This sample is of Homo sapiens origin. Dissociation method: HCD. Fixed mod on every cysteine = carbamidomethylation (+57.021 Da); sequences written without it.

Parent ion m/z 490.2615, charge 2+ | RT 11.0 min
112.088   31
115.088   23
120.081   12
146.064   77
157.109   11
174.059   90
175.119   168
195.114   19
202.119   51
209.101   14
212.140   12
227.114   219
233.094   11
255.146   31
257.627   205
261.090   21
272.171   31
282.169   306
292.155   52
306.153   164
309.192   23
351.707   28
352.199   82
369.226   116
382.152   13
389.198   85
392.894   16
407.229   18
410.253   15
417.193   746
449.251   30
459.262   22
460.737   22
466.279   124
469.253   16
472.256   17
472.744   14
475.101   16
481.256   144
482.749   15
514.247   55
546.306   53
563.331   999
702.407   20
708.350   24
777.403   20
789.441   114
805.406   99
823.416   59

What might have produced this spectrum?
(+42.01)-MSRPPPPR
Assignment confidence: 99%
Next best: none close

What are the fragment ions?
y1	175.119
y2	272.171
y3	369.226
y4	466.279
y5	563.331
y5++	282.169
b1	174.059
b2	261.090
b3	417.193
b4	514.247
b4++	257.627
b5++	306.153
b6	708.350
b7	805.406
y1-H2O	157.109
y2-NH3	255.146
y3-NH3	352.199
y4-NH3	449.251
y5-NH3	546.306
y6-NH3	702.407
y6-NH3++	351.707
y7-NH3	789.441
a1	146.064
a2	233.094
a3	389.198
parent-H2O++	481.256
internal-PP	195.114
immonium R-NH3	112.088

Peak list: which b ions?
b1, b2, b3, b4, b5, b6 and b7.

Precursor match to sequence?
Computed m/z 490.2607, giving +1.6 ppm error.

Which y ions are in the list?
y1, y2, y3, y4 and y5.